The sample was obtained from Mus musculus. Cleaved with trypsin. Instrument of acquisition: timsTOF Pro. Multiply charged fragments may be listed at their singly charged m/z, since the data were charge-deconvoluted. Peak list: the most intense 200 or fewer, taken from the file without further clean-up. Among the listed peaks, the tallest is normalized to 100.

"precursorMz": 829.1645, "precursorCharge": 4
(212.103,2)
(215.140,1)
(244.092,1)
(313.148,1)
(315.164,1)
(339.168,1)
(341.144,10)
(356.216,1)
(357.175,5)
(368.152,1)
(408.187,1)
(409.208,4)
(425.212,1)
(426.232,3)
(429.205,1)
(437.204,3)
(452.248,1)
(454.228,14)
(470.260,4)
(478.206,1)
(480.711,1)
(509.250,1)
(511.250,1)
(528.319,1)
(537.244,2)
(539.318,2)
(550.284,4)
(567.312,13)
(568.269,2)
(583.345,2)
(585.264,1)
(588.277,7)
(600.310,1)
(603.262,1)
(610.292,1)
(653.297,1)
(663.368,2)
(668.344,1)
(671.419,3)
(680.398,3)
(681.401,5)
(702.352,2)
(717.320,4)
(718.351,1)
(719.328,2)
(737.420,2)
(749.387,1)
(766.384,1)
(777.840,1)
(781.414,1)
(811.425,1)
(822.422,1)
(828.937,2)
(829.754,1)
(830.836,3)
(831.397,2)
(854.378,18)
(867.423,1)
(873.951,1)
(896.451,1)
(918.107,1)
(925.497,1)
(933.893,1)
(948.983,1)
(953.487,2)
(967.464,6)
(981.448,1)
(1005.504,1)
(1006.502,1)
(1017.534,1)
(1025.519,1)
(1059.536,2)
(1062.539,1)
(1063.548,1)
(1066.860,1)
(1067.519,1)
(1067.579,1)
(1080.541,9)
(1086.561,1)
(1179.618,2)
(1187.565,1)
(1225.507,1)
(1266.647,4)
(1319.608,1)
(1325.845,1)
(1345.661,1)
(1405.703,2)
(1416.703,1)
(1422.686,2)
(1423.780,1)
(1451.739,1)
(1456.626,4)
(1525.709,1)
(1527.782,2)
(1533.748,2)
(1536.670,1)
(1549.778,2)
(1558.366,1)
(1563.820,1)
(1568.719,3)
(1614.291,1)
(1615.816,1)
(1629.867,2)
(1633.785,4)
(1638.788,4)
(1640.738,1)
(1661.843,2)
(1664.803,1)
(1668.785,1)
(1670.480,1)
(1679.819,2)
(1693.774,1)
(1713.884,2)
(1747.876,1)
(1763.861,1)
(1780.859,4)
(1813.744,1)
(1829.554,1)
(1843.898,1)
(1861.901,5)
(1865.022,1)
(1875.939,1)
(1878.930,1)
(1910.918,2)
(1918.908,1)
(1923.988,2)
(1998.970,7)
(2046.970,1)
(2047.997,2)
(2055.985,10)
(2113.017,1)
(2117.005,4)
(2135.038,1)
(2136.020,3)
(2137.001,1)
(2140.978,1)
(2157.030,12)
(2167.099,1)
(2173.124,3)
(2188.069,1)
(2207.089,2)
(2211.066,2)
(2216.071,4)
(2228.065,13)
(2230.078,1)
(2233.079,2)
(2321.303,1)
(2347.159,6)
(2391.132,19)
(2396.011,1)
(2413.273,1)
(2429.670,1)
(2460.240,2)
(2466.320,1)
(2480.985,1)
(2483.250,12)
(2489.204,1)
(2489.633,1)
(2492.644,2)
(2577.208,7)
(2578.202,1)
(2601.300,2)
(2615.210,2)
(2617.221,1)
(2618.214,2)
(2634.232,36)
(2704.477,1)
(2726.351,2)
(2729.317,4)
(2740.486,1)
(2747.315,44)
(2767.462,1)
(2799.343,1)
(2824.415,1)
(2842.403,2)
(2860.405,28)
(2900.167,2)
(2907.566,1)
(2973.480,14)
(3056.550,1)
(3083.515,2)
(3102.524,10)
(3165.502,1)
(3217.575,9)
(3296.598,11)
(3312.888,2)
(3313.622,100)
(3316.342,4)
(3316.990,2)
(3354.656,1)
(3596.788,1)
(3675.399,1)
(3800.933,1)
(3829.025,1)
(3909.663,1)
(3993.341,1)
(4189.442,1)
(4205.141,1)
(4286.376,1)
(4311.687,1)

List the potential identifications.
PNELILGWYATGHDITEHSVLIHEYYSR
Assignment confidence: 0.99

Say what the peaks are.
y3 (425.212), y4 (588.277), y5 (717.320), y6 (854.378), y7 (967.464), y8 (1080.541), y9 (1179.618), y10 (1266.647), y11(2+) (702.352), y13 (1633.785), y14(2+) (873.951), y15 (1861.901), y16 (1998.970), y17 (2055.985), y18 (2157.030), y19 (2228.065), y20 (2391.132), y21 (2577.208), y22 (2634.232), y23 (2747.315), y24 (2860.405), y25 (2973.480), y26 (3102.524), b2 (212.103), b3 (341.144), b4 (454.228), b5 (567.312), b6 (680.398), b7 (737.420), b9 (1086.561), b17 (1910.918), b18 (2047.997), b19 (2135.038), b21 (2347.159), b22 (2460.240), b24 (2726.351), y3-17 (408.187), y8-18 (1062.539), y15-18 (1843.898), y19-17 (2211.066), y20-17(2+) (1187.565), y22-17 (2617.221), y23-18 (2729.317), y24-18 (2842.403), b4-17 (437.204), b5-17 (550.284), b6-17 (663.368), b13-17(2+) (718.351), b16-18 (1763.861), b19-18 (2117.005), b20-18 (2216.071), a3 (313.148), a4 (426.232), a5 (539.318), prec (3313.622), internal IT (215.140), internal NE (244.092), internal NEL-18 (339.168), internal ELI (356.216), internal NEL (357.175), internal NELI (470.260), internal GWYA (478.206), y8-18 isotope (1063.548), y21 isotope (2578.202), y22-17 isotope (2618.214)